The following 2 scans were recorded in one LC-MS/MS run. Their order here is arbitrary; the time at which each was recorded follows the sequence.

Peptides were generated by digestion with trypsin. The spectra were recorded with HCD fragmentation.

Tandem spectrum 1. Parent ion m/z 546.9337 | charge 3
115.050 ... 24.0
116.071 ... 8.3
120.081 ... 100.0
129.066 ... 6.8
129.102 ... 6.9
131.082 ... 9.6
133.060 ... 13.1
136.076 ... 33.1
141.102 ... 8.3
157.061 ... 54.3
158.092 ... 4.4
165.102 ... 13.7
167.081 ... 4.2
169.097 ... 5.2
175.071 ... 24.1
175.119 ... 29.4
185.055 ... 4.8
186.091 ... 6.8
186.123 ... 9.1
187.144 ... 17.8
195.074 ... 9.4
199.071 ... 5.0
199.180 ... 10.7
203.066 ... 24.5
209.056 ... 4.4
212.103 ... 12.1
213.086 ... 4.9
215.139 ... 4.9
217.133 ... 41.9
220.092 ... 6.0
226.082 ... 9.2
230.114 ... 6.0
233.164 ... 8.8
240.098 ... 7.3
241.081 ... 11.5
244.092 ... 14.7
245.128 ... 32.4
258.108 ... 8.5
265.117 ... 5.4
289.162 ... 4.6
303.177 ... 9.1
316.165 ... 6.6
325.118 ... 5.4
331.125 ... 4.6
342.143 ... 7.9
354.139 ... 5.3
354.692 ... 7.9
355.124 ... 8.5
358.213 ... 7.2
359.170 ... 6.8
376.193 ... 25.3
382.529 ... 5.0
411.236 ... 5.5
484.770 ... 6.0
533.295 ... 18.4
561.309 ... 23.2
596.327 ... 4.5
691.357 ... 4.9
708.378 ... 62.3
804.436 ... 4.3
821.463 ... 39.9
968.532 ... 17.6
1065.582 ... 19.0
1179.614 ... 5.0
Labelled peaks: 175.119 y1 | 289.162 y2 | 376.193 y3 | 561.309 y4 | 708.378 y5 | 354.692 y5(2+) | 821.463 y6 | 411.236 y6(2+) | 968.532 y7 | 484.770 y7(2+) | 1065.582 y8 | 533.295 y8(2+) | 203.066 b2 | 331.125 b3 | 158.092 y1-NH3 | 359.170 y3-NH3 | 691.357 y5-NH3 | 804.436 y6-NH3 | 185.055 b2-H2O | 175.071 a2 | 212.103 int(NP) | 217.133 int(PF-CO) | 230.114 int(QE-CO) | 240.098 int(QE-H2O) | 244.092 int(DQ) | 245.128 int(PF) | 258.108 int(QE) | 358.213 int(PFI) | 120.081 imm(F)
Rank 1: SDQENPFIFK(+57.02)SNR
Posterior probability: 90%
Lower-ranked matches: none
RT: 30.0 min

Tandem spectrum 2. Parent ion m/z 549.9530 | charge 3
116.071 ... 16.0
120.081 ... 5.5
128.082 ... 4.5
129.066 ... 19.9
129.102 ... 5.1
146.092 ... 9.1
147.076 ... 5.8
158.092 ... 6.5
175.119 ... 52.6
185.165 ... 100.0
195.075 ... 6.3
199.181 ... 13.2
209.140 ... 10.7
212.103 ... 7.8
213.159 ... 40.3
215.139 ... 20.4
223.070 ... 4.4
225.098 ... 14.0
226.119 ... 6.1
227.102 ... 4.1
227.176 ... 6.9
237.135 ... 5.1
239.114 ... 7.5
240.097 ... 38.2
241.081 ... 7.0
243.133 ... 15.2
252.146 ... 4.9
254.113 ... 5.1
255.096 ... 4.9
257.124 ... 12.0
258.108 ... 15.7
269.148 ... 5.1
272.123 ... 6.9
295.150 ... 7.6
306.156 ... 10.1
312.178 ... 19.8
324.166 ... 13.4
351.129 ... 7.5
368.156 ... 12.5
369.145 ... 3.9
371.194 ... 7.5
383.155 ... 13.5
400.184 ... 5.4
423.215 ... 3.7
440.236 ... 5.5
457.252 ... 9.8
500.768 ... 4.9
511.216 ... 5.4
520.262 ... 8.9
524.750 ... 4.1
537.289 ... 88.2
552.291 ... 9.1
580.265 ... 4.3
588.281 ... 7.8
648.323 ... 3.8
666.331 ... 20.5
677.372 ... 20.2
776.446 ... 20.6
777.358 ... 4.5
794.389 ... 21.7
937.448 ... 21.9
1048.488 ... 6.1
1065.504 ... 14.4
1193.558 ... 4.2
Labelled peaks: 175.119 y1 | 312.178 y2 | 440.236 y3 | 537.289 y4 | 269.148 y4(2+) | 666.331 y5 | 794.389 y6 | 937.448 y7 | 1065.504 y8 | 1193.558 y9 | 213.159 b2 | 158.092 y1-NH3 | 295.150 y2-NH3 | 520.262 y4-NH3 | 648.323 y5-H2O | 777.358 y6-NH3 | 1048.488 y8-NH3 | 588.281 y9-H2O(2+) | 185.165 a2 | 199.181 int(LL-CO) | 215.139 int(LE-CO) | 226.119 int(PQ) | 227.102 int(EP) | 227.176 int(LL) | 240.097 int(EQ-H2O) | 243.133 int(LE) | 254.113 int(QE(+14.02)-H2O) | 257.124 int(QQ) | 258.108 int(EQ) | 272.123 int(QE(+14.02)) | 371.194 int(LEQ) | 400.184 int(QQE(+14.02))
Rank 1: VLLEQQE(+14.02)QEPQHR
Posterior probability: 90%
Lower-ranked matches: none
RT: 20.8 min